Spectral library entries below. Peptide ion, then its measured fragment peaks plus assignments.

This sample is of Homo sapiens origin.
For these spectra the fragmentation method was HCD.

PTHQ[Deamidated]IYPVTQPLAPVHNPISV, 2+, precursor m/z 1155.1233
168.066; 11 / 183.149; 7 internal PL-CO / 186.076; 9 / 204.087; 19 / 211.143; 4 internal PL / 252.110; 6 internal HN / 267.109; 8 internal HQ[Deamidated] / 318.157; 7 b3-H2O / 336.167; 11 b3 / 366.140; 14
380.193; 6 internal HQ[Deamidated]I / 396.152; 11 / 415.256; 9 y4 / 437.214; 4 a4 / 447.199; 6 b4-H2O / 448.232; 10 internal PVHN / 464.227; 5 / 465.210; 51 b4 / 529.302; 5 y5 / 543.255; 5 internal HQ[Deamidated]IY
550.299; 8 a5 / 560.283; 6 b5-H2O / 577.312; 5 / 578.295; 58 b5 / 628.274; 8 / 666.358; 13 y6 / 707.412; 5 / 713.363; 14 a6 / 723.348; 10 b6-H2O / 729.406; 11
740.375; 6 / 741.358; 86 b6 / 862.479; 41 y8 / 933.517; 12 y9 / 937.481; 10 b8 / 947.995; 18 b17²⁺ / 1038.538; 6 b9 / 1040.591; 6 / 1051.795; 7 / 1053.068; 10 b19²⁺
1056.072; 10 y19²⁺ / 1057.799; 5 / 1084.456; 9 / 1090.459; 7 / 1096.602; 4 / 1143.655; 39 y11 / 1146.610; 9 precursor-NH3²⁺ / 1148.582; 7 b10-H2O / 1166.588; 22 b10 / 1254.694; 7 y12-NH3
1317.701; 9 / 1364.777; 6 / 1372.761; 15 y13 / 1376.726; 7 b12 / 1447.764; 24 b13 / 1551.874; 5 / 1568.883; 100 y15 / 1643.892; 4 b15 / 1731.949; 49 y16 / 1780.953; 6 b16
1845.032; 15 y17 / 1894.992; 7 b17 / 1974.080; 8 y18 / 1975.060; 5
Estimated probability: 99%

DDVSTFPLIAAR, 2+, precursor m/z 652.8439
101.071; 4 / 102.055; 5 / 110.071; 7 / 120.081; 60 imm F / 129.102; 20 / 130.086; 6 / 133.043; 7 / 136.075; 12 / 141.101; 6 / 147.112; 10
155.081; 7 / 157.133; 7 / 158.092; 5 y1-NH3 / 159.091; 6 / 171.076; 4 / 175.119; 30 y1 / 183.076; 5 / 183.149; 7 internal PL-CO / 185.055; 13 / 187.107; 11 internal VS
187.143; 5 / 199.180; 10 internal LI-CO / 200.139; 6 / 201.123; 5 / 203.066; 18 a2 / 211.144; 13 internal PL / 219.149; 5 / 227.175; 5 internal LI / 228.134; 8 / 229.117; 4
231.060; 40 b2 / 240.097; 17 / 246.155; 4 y2 / 263.138; 12 / 270.143; 5 / 284.124; 5 / 300.169; 5 y3-NH3 / 302.133; 9 a3 / 317.192; 12 y3 / 320.710; 9 y6²⁺
322.186; 7 / 324.228; 5 internal PLI / 330.128; 19 b3 / 331.103; 13 / 333.107; 8 / 339.128; 5 / 378.127; 6 / 391.196; 5 / 399.151; 7 b4-H2O / 444.191; 5
451.229; 9 / 543.359; 5 y5 / 564.312; 8 / 609.295; 5 / 623.384; 5 y6-NH3 / 640.413; 100 y6 / 679.341; 7 / 759.434; 6 / 787.482; 35 y7 / 793.381; 14
888.527; 29 y8 / 939.533; 10 / 975.560; 60 y9 / 977.549; 5
Estimated probability: 99%

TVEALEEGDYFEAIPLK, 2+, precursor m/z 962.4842
101.071; 2 / 102.055; 2 imm E / 120.081; 2 imm F / 129.102; 6 y1-H2O / 130.086; 5 y1-NH3 / 147.113; 17 y1 / 157.134; 2 internal AL-CO / 173.092; 2 internal EA-CO / 173.128; 49 a2 / 183.076; 2 internal EA-H2O
183.113; 2 b2-H2O / 183.149; 8 internal IP-CO / 185.128; 6 internal AL / 201.087; 12 internal EA / 201.123; 39 b2 / 211.144; 8 internal IP / 229.117; 5 internal VE / 243.134; 5 internal LE / 259.090; 2 internal EE / 260.196; 7 y2
268.165; 2 / 296.160; 4 internal EAL-H2O / 300.155; 6 internal VEA / 312.155; 4 b3-H2O / 314.171; 6 internal EAL / 330.166; 29 b3 / 348.153; 4 internal FEA / 357.250; 100 y3 / 383.193; 9 b4-H2O / 397.208; 4
401.203; 27 b4 / 443.209; 4 / 470.335; 11 y4 / 486.292; 2 a5 / 496.274; 9 b5-H2O / 514.286; 6 b5 / 541.372; 5 y5 / 625.314; 7 b6-H2O / 643.330; 2 b6 / 670.409; 6 y6
683.265; 5 / 796.350; 5 / 812.309; 4 / 817.476; 5 y7 / 925.385; 5 / 941.349; 4 / 980.537; 5 y8 / 1054.427; 6 / 1095.560; 4 y9 / 1107.442; 2
1152.592; 21 y10 / 1237.561; 2 / 1281.636; 16 y11 / 1283.625; 6 / 1392.637; 4 / 1410.683; 19 y12 / 1411.680; 22 y12 13C / 1523.774; 8 y13 / 1524.775; 8 y13 13C / 1525.756; 4
1594.777; 5 y14 / 1595.800; 7 / 1724.845; 4 / 1725.814; 4
Estimated probability: 99%

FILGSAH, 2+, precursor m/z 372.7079
110.072; 22 imm H / 120.082; 74 imm F / 129.103; 10 / 130.087; 9 / 136.077; 3 / 147.114; 28 / 156.078; 79 y1 / 159.093; 3 / 175.120; 6 / 199.182; 15 internal IL-CO
201.107; 1 / 209.105; 3 y2-H2O / 216.124; 3 / 226.156; 1 / 227.116; 14 y2 / 227.177; 6 internal IL / 233.167; 100 a2 / 240.135; 4 internal LGS-H2O / 244.167; 2 / 250.156; 4
253.167; 1 / 258.146; 4 internal LGS / 260.142; 2 / 260.198; 11 / 261.162; 17 b2 / 268.002; 2 / 268.978; 4 / 269.980; 6 / 270.195; 2 / 270.977; 4
284.011; 7 / 285.011; 49 / 286.012; 68 / 287.009; 53 / 291.195; 3 / 300.065; 4 / 301.061; 3 / 301.131; 8 / 301.187; 2 / 304.023; 3
305.021; 2 / 311.174; 2 / 314.148; 9 y3 / 329.185; 2 internal LGSA / 340.042; 2 / 341.039; 3 / 353.159; 5 y4-H2O / 355.072; 40 / 356.073; 87 / 357.070; 79
375.082; 4 / 383.279; 2 / 384.169; 2 / 393.226; 3 / 402.180; 2 / 419.242; 3 / 438.248; 5 / 457.322; 1 / 466.242; 7 y5-H2O / 484.255; 72 y5
516.298; 3 / 531.224; 5 / 597.341; 6 y6 / 599.391; 2
Estimated probability: 95%

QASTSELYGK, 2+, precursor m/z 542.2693
110.071; 31 / 120.080; 16 / 129.102; 68 y1-H2O / 130.086; 29 y1-NH3 / 133.086; 14 / 136.075; 41 imm Y / 143.081; 8 / 143.117; 8 / 147.112; 44 y1 / 153.065; 8
154.097; 29 / 155.081; 33 / 161.092; 10 / 171.076; 31 / 172.108; 30 a2 / 172.955; 39 / 175.053; 34 / 182.092; 29 b2-H2O / 183.076; 15 b2-NH3 / 186.123; 14 y2-H2O
200.102; 13 b2 / 203.049; 10 / 204.134; 96 y2 / 217.081; 9 internal SE / 228.098; 8 / 256.004; 13 / 284.009; 29 / 284.196; 9 / 315.039; 14 / 325.148; 10
333.215; 10 / 335.135; 10 / 353.144; 15 / 361.187; 9 / 367.197; 86 y3 / 369.139; 8 / 411.221; 12 / 412.066; 10 / 413.980; 7 / 422.163; 9
425.211; 9 / 447.253; 37 / 463.237; 7 / 471.740; 9 / 480.282; 39 y4 / 497.001; 10 / 518.249; 8 / 533.263; 78 precursor-H2O²⁺ / 560.338; 48 / 568.236; 11
569.226; 9 / 586.246; 41 b6-H2O / 587.336; 12 / 609.321; 13 y5 / 679.360; 15 / 686.370; 12 / 696.353; 87 y6 / 699.332; 38 b7-H2O / 730.448; 100 / 785.410; 28
797.408; 13 y7 / 863.391; 9 / 884.435; 65 y8 / 983.453; 10
Estimated probability: 99%